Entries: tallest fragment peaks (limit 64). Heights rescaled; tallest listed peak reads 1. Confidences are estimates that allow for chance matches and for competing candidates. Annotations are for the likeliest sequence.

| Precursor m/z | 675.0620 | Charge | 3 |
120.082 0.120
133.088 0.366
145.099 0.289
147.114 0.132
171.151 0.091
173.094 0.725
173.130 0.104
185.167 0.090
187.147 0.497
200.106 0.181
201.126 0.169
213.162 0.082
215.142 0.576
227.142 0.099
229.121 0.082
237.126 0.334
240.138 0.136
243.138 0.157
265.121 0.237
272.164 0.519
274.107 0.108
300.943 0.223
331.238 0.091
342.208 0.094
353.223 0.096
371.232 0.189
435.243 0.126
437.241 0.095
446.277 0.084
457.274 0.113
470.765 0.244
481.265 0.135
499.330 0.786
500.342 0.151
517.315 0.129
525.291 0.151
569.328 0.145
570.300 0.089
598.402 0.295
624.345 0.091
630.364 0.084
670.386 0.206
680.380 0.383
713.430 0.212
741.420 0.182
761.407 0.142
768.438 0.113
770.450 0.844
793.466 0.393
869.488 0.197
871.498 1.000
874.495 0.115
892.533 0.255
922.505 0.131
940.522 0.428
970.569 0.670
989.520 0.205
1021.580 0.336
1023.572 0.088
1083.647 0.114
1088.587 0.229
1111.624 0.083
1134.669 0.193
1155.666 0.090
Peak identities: 147.114 = y1, 331.238 = y3, 499.330 = y5, 598.402 = y6, 713.430 = y7, 770.450 = y8, 871.498 = y9, 970.569 = y10, 1083.647 = y11, 173.094 = b2, 272.164 = b3, 371.232 = b4, 670.386 = b7, 741.420 = b8, 869.488 = b9, 940.522 = b10, 353.223 = b4-H2O, 922.505 = b10-H2O, 1134.669 = b12-H2O, 145.099 = a2, 173.130 = internal VT-CO, 185.167 = internal IV-CO, 200.106 = internal AQ, 201.126 = internal VT, 213.162 = internal IV, 229.121 = internal VE, 240.138 = internal PAA, 274.107 = internal TGD
Assignment: TAVVEGLAQAIVTGDVPAAIK
P(correct): 99%
Mods: none
Elemental formula: C90H155N23O29
Theoretical neutral mass: 2022.1361 Da
Precursor error: +13.9 ppm
Intensity explained: 55%
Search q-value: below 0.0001
Measured neutral mass: 2022.164 Da
Residues whose order the peaks leave open: T1-A2, E5-L7, P17-A18, A19-I20
Probably mixed in: TLIEVLYATGLR, charge 2, m/z 674.90; its peaks: 215.142 = b2, 446.277 = y4, 457.274 = b4, 517.315 = y5, 680.380 = y6, 793.466 = y7, 892.533 = y8, 1021.580 = y9

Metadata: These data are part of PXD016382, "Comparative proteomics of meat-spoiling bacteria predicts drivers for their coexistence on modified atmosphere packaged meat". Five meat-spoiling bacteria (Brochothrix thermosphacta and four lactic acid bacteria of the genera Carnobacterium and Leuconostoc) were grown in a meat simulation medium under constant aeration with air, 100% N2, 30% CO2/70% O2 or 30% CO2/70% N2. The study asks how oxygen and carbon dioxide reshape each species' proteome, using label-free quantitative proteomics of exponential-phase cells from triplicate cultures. Experimental condition: material: bacterial cells; medium: meat simulation medium; time: exponential growth phase. Digest: trypsin. Instrument used: Q Exactive HF-X. Fragmentation used: HCD.